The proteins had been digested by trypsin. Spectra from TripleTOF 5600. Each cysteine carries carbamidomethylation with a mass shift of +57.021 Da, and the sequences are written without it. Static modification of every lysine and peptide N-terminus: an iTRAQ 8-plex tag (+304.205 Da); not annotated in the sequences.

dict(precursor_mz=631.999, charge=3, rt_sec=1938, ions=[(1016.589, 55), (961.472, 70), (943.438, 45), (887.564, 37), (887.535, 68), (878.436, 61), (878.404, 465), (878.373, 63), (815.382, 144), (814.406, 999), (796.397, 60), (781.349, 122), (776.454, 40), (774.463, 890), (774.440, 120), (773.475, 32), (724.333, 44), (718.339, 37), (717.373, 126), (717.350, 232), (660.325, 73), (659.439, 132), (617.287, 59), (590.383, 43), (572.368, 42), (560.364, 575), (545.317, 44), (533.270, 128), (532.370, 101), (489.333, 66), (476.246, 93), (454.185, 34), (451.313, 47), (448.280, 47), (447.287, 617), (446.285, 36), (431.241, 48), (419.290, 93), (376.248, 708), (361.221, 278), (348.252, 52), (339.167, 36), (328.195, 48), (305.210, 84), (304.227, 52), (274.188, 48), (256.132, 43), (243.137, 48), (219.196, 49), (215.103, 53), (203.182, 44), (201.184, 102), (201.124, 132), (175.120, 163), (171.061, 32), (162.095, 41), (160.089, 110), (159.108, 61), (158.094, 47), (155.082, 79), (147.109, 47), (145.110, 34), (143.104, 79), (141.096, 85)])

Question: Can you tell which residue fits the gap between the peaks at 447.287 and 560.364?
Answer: A gap of 113.077 fits leucine or isoleucine (L/I), residue mass 113.084.

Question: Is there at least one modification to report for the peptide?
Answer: Yes. To be listed: oxidation on M11.

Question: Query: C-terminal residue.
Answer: Arginine [R].

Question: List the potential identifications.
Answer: AALVDLEPGTM[Oxidation]DSVR [99%]

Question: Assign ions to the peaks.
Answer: 175.120 = y1; 274.188 = y2; 361.221 = y3; 476.246 = y4; 724.333 = y6; 781.349 = y7; 878.404 = y8; 376.248 = b1; 447.287 = b2; 560.364 = b3; 659.439 = b4; 774.463 = b5; 887.564 = b6; 1016.589 = b7; 158.094 = y1-NH3; 717.350 = y7-CH4SO; 814.406 = y8-CH4SO; 348.252 = a1; 419.290 = a2; 532.370 = a3; 155.082 = int. PG; 215.103 = int. VD

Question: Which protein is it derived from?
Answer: Tubulin beta-6 chain (Tubb6, Q922F4), residues 63 to 77.